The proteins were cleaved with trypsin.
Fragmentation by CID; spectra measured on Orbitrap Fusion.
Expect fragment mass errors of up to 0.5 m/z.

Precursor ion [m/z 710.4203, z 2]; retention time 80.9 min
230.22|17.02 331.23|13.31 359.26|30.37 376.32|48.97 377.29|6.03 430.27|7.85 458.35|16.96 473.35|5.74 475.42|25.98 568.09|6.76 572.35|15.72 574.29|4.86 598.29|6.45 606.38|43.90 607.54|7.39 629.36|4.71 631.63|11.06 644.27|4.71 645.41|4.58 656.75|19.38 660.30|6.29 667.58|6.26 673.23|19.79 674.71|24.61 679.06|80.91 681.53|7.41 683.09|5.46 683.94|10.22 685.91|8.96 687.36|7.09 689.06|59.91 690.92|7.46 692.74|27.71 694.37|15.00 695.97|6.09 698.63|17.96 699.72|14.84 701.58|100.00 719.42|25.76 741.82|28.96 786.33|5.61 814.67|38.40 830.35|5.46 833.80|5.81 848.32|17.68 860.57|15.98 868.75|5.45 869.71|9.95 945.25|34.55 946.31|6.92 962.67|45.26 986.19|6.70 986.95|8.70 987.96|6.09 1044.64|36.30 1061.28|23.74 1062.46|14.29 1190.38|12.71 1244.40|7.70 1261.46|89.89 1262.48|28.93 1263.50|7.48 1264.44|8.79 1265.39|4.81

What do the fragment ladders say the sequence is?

At charge 2+, a precursor m/z of 710.4203 gives a neutral mass of 1418.826 Da.

Start at 19.018 (water plus a proton) and follow the y series from the C-terminus:
y1 376.32: +357.30 = K(+229.16)
y2 475.42: +99.10 = V
y3 606.38: +130.96 = M
y4 719.42: +113.04 = L/I
y5 848.32: +128.90 = E
y6 962.67: +114.35 = N
MH+ minus the last y ion: 457.16 = perhaps D + L/I, or E + V, or M + P, or N + N, after taking off the terminal +229.16 (order unknown)

b ladder (N-terminus first), start = proton (1.007):
b1 359.26: +358.25 = E with the terminal +229.16
b2 458.35: +99.09 = V
b3 572.35: +114.00 = N
b5 814.67: +242.32 = perhaps E + L/I, or N + Q (order unknown)
b7 1044.64: +229.97 = perhaps D + D, or E + T, or M + V (order unknown)
Delta mass, final b ion to full peptide (MH+ minus water): 357.18 = K(+229.16)

Peptide matched to the spectrum: [TMT6plex]-EVNEIMVK[TMT6plex], computed mass 1418.821 Da. These steps cannot tell L from I.

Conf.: 99%
Peak labels: 331.23 [a1]; 359.26 [b1]; 376.32 [y1]; 377.29 [y1 iso1]; 430.27 [a2]; 458.35 [b2]; 475.42 [y2]; 572.35 [b3]; 606.38 [y3]; 607.54 [y3 iso1]; 701.58 [p-H2O^2+]; 719.42 [y4]; 814.67 [b5]; 848.32 [y5]; 962.67 [y6]; 1044.64 [b7]